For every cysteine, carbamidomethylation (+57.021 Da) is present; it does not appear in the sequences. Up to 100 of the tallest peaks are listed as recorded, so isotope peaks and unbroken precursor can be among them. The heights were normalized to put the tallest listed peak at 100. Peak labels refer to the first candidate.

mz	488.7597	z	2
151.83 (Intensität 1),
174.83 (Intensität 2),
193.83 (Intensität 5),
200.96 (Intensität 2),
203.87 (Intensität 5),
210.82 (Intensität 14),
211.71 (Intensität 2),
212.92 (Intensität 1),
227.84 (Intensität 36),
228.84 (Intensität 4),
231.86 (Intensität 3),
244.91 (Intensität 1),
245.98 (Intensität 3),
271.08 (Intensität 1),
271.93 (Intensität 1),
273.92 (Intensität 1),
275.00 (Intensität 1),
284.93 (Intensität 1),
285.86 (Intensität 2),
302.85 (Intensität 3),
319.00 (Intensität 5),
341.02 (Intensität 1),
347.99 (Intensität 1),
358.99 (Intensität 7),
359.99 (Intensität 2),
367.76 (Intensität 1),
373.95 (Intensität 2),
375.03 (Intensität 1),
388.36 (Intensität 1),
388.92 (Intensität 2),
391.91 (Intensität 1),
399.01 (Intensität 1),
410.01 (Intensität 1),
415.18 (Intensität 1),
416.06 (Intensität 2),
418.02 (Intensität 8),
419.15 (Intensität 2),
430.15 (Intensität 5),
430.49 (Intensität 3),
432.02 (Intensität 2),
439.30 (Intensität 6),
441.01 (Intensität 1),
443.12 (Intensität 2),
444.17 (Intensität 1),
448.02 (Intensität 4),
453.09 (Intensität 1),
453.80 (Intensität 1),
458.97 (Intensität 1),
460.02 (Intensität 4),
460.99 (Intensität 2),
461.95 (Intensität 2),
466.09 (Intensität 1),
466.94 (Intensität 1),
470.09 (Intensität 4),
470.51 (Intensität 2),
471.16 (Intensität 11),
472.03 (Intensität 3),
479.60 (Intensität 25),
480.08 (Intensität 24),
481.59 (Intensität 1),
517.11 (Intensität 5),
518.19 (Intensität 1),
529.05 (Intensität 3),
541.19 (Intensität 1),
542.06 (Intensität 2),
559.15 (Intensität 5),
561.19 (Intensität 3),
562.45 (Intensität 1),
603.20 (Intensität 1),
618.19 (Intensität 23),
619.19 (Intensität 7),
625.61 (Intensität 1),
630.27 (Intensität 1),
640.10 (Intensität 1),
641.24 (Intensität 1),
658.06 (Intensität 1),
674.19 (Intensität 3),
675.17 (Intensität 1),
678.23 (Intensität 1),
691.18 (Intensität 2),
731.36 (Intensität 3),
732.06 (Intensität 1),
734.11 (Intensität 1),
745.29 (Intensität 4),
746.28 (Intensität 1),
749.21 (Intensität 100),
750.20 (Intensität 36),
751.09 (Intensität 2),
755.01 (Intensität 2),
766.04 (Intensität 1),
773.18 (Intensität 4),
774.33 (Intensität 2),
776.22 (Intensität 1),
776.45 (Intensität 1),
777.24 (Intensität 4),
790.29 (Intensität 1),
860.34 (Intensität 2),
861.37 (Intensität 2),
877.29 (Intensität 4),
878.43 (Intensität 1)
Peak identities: y2 +GK at 203.87; y3 +D at 319.00; y4 +V at 418.02; y5 +V at 517.11; y6 +T at 618.19; y7 +M at 749.21; y8 +Q at 877.29; b2 +VQ at 227.84; b3 +M at 358.99; b4 +T at 460.02; b5 +V at 559.15; b7 +VD at 773.18; b2-NH3 at 210.82; a4 at 432.02; prec-H2O++ at 479.60; b3 13C at 359.99; y4 13C at 419.15; y5 13C at 518.19; y6 13C at 619.19; y7 13C at 750.20; b7 13C at 774.33; y8 13C at 878.43
Possible identities:
1. VQMTVVDGK, probability 99%
Error: -1.1 ppm
Bond coverage: 7 of 8
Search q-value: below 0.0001

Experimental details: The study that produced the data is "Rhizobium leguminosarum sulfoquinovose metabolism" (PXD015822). The sample derives from Rhizobium cf. leguminosarum. Whole-cell lysates in SDS buffer, acetone precipitation, urea/thiourea resuspension, TCEP reduction, chloroacetamide alkylation, overnight trypsin digestion, C18 StageTip cleanup; label-free DDA on LTQ Orbitrap Elite. Sample conditions: material: whole cell lysate; treatment: sulfoquinovose. Cleaved with trypsin. Instrument and fragmentation method: LTQ Orbitrap Elite, CID. MS2 resolution: low (0.5 m/z tolerance).